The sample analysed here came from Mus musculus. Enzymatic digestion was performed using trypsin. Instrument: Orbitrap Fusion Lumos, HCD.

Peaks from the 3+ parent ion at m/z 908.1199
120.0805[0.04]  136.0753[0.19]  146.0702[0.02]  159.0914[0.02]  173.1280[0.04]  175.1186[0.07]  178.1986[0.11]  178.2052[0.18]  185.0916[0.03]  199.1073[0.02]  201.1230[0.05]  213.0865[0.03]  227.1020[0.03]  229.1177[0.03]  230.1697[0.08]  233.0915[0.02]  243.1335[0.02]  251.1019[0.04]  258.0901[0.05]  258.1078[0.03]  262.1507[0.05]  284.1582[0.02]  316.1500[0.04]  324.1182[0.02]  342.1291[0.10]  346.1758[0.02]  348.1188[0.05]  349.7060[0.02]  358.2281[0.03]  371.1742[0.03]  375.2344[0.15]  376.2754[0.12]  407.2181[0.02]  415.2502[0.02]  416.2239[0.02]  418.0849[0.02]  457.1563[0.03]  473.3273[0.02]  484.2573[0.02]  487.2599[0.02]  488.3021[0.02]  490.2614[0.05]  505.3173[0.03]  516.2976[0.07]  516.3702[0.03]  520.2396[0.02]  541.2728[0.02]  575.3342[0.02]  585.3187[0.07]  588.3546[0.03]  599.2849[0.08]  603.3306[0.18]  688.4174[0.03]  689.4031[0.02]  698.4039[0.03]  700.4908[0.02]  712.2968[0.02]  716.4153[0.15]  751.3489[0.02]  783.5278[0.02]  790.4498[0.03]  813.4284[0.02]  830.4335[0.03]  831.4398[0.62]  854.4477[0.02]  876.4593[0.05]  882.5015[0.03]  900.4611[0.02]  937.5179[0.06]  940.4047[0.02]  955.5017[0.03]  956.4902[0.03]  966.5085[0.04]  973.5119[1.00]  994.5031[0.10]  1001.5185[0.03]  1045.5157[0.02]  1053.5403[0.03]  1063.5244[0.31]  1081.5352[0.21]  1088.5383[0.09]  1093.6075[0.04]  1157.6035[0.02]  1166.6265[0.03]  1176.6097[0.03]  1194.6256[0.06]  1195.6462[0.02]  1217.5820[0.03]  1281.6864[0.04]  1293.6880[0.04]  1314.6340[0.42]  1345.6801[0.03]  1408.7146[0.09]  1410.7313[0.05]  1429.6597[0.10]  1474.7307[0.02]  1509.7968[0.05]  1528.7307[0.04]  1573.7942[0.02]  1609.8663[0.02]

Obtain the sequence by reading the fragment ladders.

Precursor at m/z 908.1199 and 3+, hence neutral mass 2721.338 Da.

y series, C-terminal end first, starting from the mass of water plus a proton (19.018):
y1 175.1186: +156.1008 = R
y2 262.1507: +87.0321 = S
y3 375.2344: +113.0837 = L/I
y4 490.2614: +115.0270 = D
y 876.4593: +386.1979 = residues not identified by this step
y 973.5119: +97.0526 = P
y 1088.5383: +115.0264 = D
y 1217.5820: +129.0437 = E
y 1314.6340: +97.0520 = P
y 1429.6597: +115.0257 = D
y 1528.7307: +99.0710 = V
The whole peptide (MH+) lies 1193.61 above the last y ion, matching residues not identified by this step

b-ion ladder, read starting at the N-terminus, from a single proton (1.007):
b 358.2281: +357.2208 = a mass that would fit Q, or A + G, after taking off the terminal +229.16
b 415.2502: +57.0221 = G
b 516.2976: +101.0474 = T
b 603.3306: +87.0330 = S
b 716.4153: +113.0847 = L/I
b 831.4398: +115.0245 = D
b 994.5031: +163.0633 = Y
b 1081.5352: +87.0321 = S
b 1194.6256: +113.0904 = L/I
b 1293.6880: +99.0624 = V
b 1408.7146: +115.0266 = D

Reading, N- to C-terminus: (357.2208 Da)GTSLDYSLVDPEDP(386.1979 Da)DLSR (unresolved stretches are given as masses). I and L are not distinguished.

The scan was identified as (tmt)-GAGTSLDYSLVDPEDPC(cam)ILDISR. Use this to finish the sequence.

357.2208: (tmt)-GA, 357.222 by calculation
386.1979: C(cam)IL, 386.199 by calculation
The peptide's calculated mass is 2721.337 Da.

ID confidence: high
Fragment ions: Imm-Y at 136.0753; int. SL-CO at 173.1280; y1 at 175.1186; int. DP-CO at 185.0916; int. PE-CO at 199.1073; int. SL at 201.1230; int. DP at 213.0865; int. PE at 227.1020; int. LD at 229.1177; intact tag at 230.1697; int. YS-H2O at 233.0915; int. YS at 251.1019; int. PC(cam) at 258.0901; y2 at 262.1507; int. SLD at 316.1500; int. DPE-H2O at 324.1182; int. DPE at 342.1291; b2 at 358.2281; int. PC(cam)I at 371.1742; y3 at 375.2344; b3 at 415.2502; int. DPED at 457.1563; int. PC(cam)IL at 484.2573; y8 2+ at 487.2599; a4 at 488.3021; y4 at 490.2614; b4 at 516.2976; a5 at 575.3342; b5-H2O at 585.3187; int. PC(cam)ILD at 599.2849; b5 at 603.3306; a6 at 688.4174; b6-H2O at 698.4039; int. PEDPC(cam)I at 712.2968; b6 at 716.4153; b7-H2O at 813.4284; b7 at 831.4398; y7 at 876.4593; y8-H2O at 955.5017; y8-NH3 at 956.4902; a8 at 966.5085; y8 at 973.5119; b8 at 994.5031; a9 at 1053.5403; b9-H2O at 1063.5244; b9 at 1081.5352; y9 at 1088.5383; a10 at 1166.6265; b10-H2O at 1176.6097; b10 at 1194.6256; y10 at 1217.5820; b11 at 1293.6880; y11 at 1314.6340; b12 at 1408.7146; y12 at 1429.6597; y13 at 1528.7307